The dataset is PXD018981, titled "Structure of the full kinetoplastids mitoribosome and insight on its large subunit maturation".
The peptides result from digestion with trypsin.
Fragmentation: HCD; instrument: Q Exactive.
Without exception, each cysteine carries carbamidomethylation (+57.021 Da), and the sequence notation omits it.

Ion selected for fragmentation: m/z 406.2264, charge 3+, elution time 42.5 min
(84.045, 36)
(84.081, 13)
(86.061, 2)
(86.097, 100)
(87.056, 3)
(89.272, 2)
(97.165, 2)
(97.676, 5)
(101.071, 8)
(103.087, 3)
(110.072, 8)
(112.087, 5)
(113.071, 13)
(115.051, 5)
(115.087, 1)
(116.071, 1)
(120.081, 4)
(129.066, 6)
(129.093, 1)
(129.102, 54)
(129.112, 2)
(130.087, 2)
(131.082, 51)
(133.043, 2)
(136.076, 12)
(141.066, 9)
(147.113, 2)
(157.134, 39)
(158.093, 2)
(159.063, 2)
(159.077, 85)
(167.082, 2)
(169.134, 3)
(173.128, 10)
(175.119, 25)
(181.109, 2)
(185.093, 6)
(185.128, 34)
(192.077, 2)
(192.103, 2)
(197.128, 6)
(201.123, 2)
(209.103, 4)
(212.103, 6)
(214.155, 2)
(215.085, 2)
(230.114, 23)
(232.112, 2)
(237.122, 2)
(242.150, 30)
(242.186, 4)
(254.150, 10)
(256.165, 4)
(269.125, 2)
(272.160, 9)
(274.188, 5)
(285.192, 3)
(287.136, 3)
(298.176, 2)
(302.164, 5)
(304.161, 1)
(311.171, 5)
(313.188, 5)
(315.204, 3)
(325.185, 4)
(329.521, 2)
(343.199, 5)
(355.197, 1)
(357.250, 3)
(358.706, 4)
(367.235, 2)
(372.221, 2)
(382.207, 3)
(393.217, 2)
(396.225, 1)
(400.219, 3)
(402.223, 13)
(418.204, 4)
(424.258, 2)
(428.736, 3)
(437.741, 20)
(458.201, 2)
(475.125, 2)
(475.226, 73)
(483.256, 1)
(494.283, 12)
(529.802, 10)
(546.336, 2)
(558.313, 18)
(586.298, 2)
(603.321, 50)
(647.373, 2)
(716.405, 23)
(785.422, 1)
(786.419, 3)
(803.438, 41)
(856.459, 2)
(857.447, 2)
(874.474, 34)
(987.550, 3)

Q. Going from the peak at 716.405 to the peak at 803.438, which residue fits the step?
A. Peak-to-peak difference 87.033; matches serine (S), residue mass 87.032.

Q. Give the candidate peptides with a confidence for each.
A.
1. TGALASLKGNER, 0.99

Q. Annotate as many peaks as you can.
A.
* 84.045 = E-18 immonium
* 84.081 = K-17 immonium
* 86.097 = L/I immonium
* 87.056 = N immonium
* 101.071 = internal GA-28
* 112.087 = R-17 immonium
* 129.066 = internal GA
* 129.112 = R immonium
* 131.082 = a2
* 141.066 = b2-18
* 157.134 = internal AL-28
* 158.093 = y1-17
* 159.077 = b2
* 173.128 = internal SL-28
* 175.119 = y1
* 185.128 = internal AL
* 201.123 = internal SL
* 212.103 = b3-18
* 230.114 = b3
* 242.150 = internal GAL
* 242.186 = internal LK
* 254.150 = internal LAS-18
* 256.165 = internal ALA
* 272.160 = internal LAS
* 287.136 = y2-17
* 302.164 = y5^2
* 304.161 = y2
* 313.188 = internal GALA
* 315.204 = a4
* 325.185 = b4-18
* 343.199 = b4
* 358.706 = y6^2
* 393.217 = y7-18^2
* 396.225 = b5-18
* 400.219 = precursor-18^3
* 402.223 = y7^2
* 418.204 = y3
* 428.736 = y8-18^2
* 437.741 = y8^2
* 458.201 = y4-17
* 475.226 = y4
* 483.256 = b6-18
* 494.283 = y9^2
* 529.802 = y10^2
* 558.313 = y11^2
* 586.298 = y5-17
* 603.321 = y5
* 716.405 = y6
* 785.422 = y7-18
* 803.438 = y7
* 856.459 = y8-18
* 857.447 = y8-17
* 874.474 = y8
* 987.550 = y9

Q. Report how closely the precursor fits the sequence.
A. Calculated m/z: 406.2263; error: +0.2 ppm.

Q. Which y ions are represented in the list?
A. y1, y2, y3, y4, y5, y6, y7, y8, y9, y10 and y11.